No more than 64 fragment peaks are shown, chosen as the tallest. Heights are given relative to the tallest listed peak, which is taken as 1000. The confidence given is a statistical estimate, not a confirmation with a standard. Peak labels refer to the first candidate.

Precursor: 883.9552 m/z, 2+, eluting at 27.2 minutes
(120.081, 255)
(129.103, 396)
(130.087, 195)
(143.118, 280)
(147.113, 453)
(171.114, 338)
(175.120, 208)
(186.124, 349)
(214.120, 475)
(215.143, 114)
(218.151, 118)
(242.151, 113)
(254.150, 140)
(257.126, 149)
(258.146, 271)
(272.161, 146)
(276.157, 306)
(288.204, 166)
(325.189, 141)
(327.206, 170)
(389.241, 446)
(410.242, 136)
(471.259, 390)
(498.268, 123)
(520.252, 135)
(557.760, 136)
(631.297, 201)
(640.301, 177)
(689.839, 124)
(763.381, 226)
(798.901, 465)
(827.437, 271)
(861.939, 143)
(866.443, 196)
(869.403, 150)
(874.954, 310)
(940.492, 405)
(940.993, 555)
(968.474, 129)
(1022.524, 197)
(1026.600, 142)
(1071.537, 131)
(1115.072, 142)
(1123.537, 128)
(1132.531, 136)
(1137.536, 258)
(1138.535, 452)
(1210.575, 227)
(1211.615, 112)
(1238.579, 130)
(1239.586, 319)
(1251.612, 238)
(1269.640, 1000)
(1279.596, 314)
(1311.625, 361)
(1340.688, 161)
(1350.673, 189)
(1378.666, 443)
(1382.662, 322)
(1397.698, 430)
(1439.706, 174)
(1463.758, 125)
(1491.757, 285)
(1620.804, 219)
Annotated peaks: 120.081 = imm F; 129.103 = y1-18; 130.087 = y1-17; 143.118 = a2; 147.113 = y1; 171.114 = b2; 242.151 = b3; 257.126 = internal AQG; 258.146 = y2-18; 276.157 = y2; 389.241 = y3; 498.268 = b6; 763.381 = y14^2; 798.901 = y15^2; 874.954 = precursor-18^2; 1071.537 = y9; 1132.531 = b12; 1251.612 = a13; 1269.640 = y11; 1279.596 = b13; 1340.688 = y12; 1350.673 = a14; 1378.666 = b14; 1397.698 = y13; 1463.758 = a15; 1491.757 = b15; 1620.804 = b16
Hits: {"AVAQGAPTPESTFVLEK and a sodium ion in place of a proton (+21.982 Da), position not fixed by the fragments": "90%"}
Source protein: inorganic diphosphatase (ppaC, Q72BJ9) | Position in protein: 35-51

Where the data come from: The study's record names Nitratidesulfovibrio vulgaris str. Hildenborough and Methanococcus maripaludis S2. Sample details: material: whole cells; medium: CCMA medium, anaerobic, 37 °C; time: stationary phase. Proteins were cut into peptides with trypsin. The instrument was Orbitrap Exploris 480, and the fragmentation method was HCD.